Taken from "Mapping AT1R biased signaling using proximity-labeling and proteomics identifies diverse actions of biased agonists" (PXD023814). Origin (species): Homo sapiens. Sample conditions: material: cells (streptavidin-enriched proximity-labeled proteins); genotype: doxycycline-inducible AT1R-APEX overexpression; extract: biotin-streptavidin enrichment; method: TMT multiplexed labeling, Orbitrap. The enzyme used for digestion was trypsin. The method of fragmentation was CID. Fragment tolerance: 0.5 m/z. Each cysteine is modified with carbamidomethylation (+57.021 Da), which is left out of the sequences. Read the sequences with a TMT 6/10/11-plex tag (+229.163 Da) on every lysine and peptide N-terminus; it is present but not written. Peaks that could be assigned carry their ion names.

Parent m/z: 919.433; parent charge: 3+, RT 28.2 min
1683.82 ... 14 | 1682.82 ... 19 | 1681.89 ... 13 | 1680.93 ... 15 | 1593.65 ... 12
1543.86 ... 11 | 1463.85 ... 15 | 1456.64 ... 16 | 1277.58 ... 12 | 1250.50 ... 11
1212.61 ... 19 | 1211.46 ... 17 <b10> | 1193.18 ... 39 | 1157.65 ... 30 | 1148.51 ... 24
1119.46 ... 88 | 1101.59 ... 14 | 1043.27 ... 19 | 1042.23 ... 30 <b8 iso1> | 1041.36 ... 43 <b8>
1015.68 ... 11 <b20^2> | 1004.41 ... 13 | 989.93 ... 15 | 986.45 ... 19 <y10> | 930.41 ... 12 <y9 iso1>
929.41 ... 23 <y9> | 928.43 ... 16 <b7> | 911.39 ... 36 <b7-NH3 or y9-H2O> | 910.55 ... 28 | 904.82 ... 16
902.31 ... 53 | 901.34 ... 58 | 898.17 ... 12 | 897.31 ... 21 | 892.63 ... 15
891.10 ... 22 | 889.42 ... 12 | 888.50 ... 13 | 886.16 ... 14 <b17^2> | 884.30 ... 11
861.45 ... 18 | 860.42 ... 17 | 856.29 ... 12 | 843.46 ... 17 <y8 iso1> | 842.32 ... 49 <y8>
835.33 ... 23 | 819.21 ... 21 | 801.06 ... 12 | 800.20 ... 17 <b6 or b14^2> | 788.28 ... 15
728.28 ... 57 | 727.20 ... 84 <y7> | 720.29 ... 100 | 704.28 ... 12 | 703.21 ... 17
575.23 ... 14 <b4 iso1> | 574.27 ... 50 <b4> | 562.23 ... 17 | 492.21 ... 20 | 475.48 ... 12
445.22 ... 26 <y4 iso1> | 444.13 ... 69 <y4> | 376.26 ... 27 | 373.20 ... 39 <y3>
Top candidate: TN[+0.9840]GAPEQIGLDESGGGGGSDPGEAPTR [good]
Modifications: deamidation on N2; Theoretical neutral mass: 2755.2736 Da; Organism: Homo sapiens; Neutral mass: 2755.277 Da; Residues whose order the peaks leave open: T1-A4, P5-Q7, G9-L10, D11-G17, P21-E23, P25-R27